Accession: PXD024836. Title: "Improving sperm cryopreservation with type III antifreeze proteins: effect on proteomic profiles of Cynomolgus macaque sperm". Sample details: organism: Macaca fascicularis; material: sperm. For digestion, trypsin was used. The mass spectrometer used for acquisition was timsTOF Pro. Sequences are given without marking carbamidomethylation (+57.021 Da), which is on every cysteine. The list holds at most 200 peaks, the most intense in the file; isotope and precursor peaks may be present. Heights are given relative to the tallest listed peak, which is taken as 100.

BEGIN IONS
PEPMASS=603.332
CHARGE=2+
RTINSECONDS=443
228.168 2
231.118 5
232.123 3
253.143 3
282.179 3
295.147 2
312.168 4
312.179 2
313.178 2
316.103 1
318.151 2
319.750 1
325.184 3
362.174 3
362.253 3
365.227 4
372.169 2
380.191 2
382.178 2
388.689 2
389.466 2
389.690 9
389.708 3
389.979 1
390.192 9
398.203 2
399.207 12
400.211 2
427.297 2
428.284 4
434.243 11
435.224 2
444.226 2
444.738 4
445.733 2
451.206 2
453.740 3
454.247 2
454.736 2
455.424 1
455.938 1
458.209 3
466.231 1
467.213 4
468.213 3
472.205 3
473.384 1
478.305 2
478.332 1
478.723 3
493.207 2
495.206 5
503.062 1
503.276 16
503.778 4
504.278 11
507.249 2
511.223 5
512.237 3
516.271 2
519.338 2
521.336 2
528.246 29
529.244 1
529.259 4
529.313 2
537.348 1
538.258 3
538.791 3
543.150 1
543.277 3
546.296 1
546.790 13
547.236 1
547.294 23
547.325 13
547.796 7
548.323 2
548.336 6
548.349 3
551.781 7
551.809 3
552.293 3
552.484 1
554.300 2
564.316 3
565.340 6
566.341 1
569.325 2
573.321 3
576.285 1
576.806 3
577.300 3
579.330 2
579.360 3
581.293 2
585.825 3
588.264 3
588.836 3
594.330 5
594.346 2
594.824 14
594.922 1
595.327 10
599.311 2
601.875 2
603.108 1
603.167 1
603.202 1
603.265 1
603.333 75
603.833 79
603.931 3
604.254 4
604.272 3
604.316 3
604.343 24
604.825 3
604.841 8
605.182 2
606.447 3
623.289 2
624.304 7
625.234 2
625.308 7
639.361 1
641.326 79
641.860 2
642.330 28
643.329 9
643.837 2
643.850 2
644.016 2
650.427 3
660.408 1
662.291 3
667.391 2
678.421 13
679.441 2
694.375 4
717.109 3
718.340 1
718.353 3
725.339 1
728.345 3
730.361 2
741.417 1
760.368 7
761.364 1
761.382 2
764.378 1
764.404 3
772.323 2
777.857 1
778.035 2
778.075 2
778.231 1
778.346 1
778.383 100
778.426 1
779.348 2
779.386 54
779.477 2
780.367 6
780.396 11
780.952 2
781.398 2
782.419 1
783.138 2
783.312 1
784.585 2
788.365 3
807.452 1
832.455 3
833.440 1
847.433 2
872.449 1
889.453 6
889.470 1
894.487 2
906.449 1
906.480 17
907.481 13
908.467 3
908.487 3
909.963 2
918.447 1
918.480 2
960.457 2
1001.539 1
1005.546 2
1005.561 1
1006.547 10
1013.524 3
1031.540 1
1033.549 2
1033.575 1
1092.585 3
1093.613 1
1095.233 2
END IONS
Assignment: LSVKHLESHR [99%]
Calculated monoisotopic mass: 1204.6677 Da | Explained intensity: 63% | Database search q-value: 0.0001 | Neutral mass: 1204.649 Da | Residues whose order the peaks leave open: none
Peak annotations: y6+ 778.383 | prec++ 13C 603.833 | y5+ 641.326 | prec++ 603.333 | y6+ 13C 779.386 | y4+ 528.246 | y5+ 13C 642.330 | y7+ 906.480 | y8++ 503.276 | prec-NH3++ 594.824 | y7+ 13C 907.481 | b6+ 678.421 | y9++ 546.790 | b5-H2O+ 547.325 | y3+ 399.207 | y6+ 13C2 780.396 | prec-NH3++ 13C 595.327 | y5+ 13C2 643.329 | y6++ 389.690 | y5-NH3+ 624.304 | y6-H2O+ 760.368 | b5+ 565.340 | y7-NH3+ 889.453 | y4-NH3+ 511.223 | prec-H2O++ 594.330 | y7-H2O++ 444.738 | y5-H2O++ 312.168 | y8++ 13C 503.778 | b4+ 428.284 | int. VKH 365.227 | b3-H2O+ 282.179 | a6+ 650.427 | y7++ 453.740 | b9-H2O+ 1013.524 | y9+ 1092.585 | y7+ 13C2 908.487 | y2-NH3+ 295.147 | int. HLE 380.191 | int. VK 228.168 | int. VKHL 478.305 | b8+ 894.487 | b9++ 516.271 | y3-NH3+ 382.178 | y2+ 312.179 | y3+ 13C 400.211 | y8+ 1005.546 | y6+ 13C3 781.398 | b5+ 13C 566.341 | b6-H2O+ 660.408 | b7+ 807.452 | b9+ 1031.540 | a5+ 537.348